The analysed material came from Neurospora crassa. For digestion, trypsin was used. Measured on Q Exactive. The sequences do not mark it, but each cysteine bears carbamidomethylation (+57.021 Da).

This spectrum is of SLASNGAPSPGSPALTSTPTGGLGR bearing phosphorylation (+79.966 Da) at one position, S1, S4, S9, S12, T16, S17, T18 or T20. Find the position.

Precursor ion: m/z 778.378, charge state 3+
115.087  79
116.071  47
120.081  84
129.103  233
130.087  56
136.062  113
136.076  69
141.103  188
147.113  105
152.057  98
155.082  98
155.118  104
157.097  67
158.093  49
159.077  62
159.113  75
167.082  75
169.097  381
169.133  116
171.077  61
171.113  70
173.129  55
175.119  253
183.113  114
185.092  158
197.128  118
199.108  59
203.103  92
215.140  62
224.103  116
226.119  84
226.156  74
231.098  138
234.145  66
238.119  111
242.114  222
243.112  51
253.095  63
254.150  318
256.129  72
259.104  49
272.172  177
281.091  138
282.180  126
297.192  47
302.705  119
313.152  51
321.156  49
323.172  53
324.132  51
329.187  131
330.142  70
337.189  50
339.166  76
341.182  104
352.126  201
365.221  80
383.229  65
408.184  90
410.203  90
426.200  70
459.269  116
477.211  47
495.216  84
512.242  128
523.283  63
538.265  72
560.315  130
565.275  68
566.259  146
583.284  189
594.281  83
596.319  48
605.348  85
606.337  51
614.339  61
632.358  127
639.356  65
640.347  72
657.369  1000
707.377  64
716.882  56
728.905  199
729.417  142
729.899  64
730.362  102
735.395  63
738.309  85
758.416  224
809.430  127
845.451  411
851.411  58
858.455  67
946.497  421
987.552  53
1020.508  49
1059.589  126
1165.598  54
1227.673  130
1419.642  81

b2 at 281.091 and b3 at 352.126 can be explained by S1 but not by S4. Fits S1, not S9: b2 at 281.091 and b3 at 352.126. Ion(s) b2 at 281.091 and b3 at 352.126: match for S1, no match for S12. The modified site is S1, giving S[Phospho]LASNGAPSPGSPALTSTPTGGLGR.

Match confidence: fairly high
Peak identities: 158.09 (y1-NH3), 175.12 (y1), 183.11 (b2-H3PO4), 224.10 (internal SPG-H2O), 226.12 (internal GAP), 238.12 (internal APS-H2O), 242.11 (internal SPG), 253.10 (a2), 254.15 (b3-H3PO4), 256.13 (internal APS), 259.10 (internal SNG), 281.09 (b2), 282.18 (internal PAL), 313.15 (internal GAPS), 324.13 (a3), 329.19 (y7++), 330.14 (internal ASNG), 339.17 (internal PSPG), 341.18 (b4-H3PO4), 352.13 (b3), 383.23 (internal PALT), 410.20 (internal PGSPA), 426.20 (internal PSPGS), 459.27 (y5), 512.24 (b6-H3PO4), 560.32 (y6), 583.28 (b7-H3PO4), 614.34 (y13++), 639.36 (y7-H2O), 640.35 (y7-NH3), 657.37 (y7), 758.42 (y8), 845.45 (y9), 946.50 (y10), 1059.59 (y11), 1227.67 (y13)